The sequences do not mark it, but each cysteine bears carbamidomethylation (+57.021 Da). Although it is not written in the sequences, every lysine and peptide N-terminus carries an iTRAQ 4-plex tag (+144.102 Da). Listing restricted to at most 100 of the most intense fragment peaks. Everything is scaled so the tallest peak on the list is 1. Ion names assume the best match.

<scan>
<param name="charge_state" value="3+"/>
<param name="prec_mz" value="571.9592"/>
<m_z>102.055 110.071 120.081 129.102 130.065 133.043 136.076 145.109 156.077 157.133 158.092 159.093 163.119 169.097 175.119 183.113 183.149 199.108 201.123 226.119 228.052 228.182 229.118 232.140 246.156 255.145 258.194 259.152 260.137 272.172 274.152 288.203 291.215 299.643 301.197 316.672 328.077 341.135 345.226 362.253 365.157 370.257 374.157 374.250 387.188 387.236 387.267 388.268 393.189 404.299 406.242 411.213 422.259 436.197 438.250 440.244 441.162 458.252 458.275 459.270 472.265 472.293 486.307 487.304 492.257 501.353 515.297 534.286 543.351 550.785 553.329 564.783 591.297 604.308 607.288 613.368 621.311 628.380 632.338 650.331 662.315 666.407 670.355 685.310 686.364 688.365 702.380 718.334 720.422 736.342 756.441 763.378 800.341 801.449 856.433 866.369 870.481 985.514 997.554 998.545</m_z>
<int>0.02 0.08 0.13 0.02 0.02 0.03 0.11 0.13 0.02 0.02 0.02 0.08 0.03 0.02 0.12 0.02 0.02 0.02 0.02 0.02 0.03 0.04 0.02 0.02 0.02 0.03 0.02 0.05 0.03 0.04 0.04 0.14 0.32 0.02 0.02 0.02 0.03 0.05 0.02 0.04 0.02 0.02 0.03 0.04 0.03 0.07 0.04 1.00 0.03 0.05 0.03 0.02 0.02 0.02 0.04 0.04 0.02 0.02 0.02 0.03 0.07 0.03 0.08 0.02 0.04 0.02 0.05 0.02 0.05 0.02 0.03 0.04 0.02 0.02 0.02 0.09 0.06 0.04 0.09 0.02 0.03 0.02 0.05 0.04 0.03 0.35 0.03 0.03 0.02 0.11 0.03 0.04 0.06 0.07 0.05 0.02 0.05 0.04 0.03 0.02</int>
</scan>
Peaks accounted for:
291.215 → y_1 +K
438.250 → y_2 +M[+15.9949]
299.643 → y_3(2+) +C
685.310 → y_4 +S
800.341 → y_5 +D
274.152 → b_1 +E
387.236 → b_2 +I
486.307 → b_3 +V
688.365 → b_5 +SD
801.449 → b_6 +L
374.250 → y_2-CH4SO
534.286 → y_3-CH4SO
621.311 → y_4-CH4SO
736.342 → y_5-CH4SO
670.355 → b_5-H2O
246.156 → a_1
102.055 → imm. E
133.043 → imm. C(cam)
145.109 → intact tag
Candidate: EIVSDLIDSCM[+15.9949]K - 99%
Chemical formula: C66[13C]6H124N16[15N]2O25S2 | Error: -0.6 ppm | Explained intensity: 28% | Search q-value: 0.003 | Order not fixed by the main ion series: S4-D5

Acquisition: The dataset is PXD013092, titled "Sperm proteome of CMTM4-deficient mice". Biological source: Mus musculus. The sample: material: sperm; itraq mix: Cmtm4 knockout and wild type. The digestion used trypsin. Mass spectrometer: Q Exactive.